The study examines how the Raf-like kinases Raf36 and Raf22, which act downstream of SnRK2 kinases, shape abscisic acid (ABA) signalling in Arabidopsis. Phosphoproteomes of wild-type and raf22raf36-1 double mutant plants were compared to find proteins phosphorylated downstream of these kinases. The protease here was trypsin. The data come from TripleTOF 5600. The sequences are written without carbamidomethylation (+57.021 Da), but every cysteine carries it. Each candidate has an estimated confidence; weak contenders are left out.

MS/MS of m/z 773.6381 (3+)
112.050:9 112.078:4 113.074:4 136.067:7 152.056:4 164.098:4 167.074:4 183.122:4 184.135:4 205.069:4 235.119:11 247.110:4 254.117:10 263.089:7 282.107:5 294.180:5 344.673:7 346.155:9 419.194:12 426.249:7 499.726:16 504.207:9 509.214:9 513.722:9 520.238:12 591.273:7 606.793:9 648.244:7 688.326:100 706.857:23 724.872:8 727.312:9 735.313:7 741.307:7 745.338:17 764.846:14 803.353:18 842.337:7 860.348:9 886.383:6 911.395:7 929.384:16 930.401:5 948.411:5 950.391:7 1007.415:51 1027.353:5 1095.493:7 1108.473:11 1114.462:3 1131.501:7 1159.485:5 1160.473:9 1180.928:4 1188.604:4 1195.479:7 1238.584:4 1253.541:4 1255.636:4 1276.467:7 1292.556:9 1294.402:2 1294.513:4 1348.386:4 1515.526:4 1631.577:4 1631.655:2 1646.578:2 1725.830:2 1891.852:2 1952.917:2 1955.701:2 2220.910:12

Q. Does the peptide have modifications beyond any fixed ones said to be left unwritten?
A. Yes. To report: phosphorylation on S8 and oxidation on M13.

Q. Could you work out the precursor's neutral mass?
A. It comes to 2317.892 Da, via (m/z − 1.00728) × 3.

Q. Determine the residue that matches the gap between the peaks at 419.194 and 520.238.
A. With a residue mass of 101.048, threonine (T) matches the gap of 101.044.

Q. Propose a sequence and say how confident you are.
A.
1. HPEYFADS(ph)PSTGM(ox)DPATRDE | 0.99

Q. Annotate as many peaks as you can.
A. 263.089 (y2+); 419.194 (y3+); 520.238 (y4+); 591.273 (y5+); 688.326 (y6+); 344.673 (y6++); 803.353 (y7+); 950.391 (y8+); 1007.415 (y9+); 504.207 (y9++); 1108.473 (y10+); 1195.479 (y11+); 1292.556 (y12+); 1955.701 (y17+); 235.119 (b2+); 745.338 (b6+); 860.348 (b7+); 1027.353 (b8+); 1631.577 (b14+); 1131.501 (y11-CH4SO+); 346.155 (b3-H2O+); 509.214 (b4-H2O+); 727.312 (b6-H2O+); 842.337 (b7-H2O+); 929.384 (b8-H3PO4+); 513.722 (b9-H3PO4++); 426.249 (int. PATR)